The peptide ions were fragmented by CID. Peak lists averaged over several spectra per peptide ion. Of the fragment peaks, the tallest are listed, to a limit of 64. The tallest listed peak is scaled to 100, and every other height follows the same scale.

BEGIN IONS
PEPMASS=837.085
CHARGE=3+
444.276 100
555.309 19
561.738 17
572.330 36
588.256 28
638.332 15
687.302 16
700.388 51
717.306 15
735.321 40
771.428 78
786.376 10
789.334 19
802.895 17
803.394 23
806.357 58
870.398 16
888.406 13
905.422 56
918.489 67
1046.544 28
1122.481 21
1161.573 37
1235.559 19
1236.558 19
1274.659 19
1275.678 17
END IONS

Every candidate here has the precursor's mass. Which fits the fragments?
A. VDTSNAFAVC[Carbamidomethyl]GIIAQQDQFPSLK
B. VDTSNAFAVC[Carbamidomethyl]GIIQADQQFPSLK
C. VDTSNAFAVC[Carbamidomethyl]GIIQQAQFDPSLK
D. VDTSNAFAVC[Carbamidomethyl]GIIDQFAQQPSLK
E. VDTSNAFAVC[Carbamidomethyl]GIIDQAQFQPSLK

The answer is D, VDTSNAFAVC[Carbamidomethyl]GIIDQFAQQPSLK.

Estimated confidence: 99%
Fragment matches: 444.276 y4; 555.309 y5-NH3; 572.330 y5; 588.256 b6; 700.388 y6; 717.306 b7-H2O; 735.321 b7; 771.428 y7; 789.334 b8-NH3; 802.895 y14(2+); 803.394 y14(2+) M+1; 806.357 b8; 888.406 b9-NH3; 905.422 b9; 918.489 y8; 1046.544 y9; 1122.481 b11; 1161.573 y10; 1235.559 b12; 1236.558 b12 M+1; 1274.659 y11; 1275.678 y11 M+1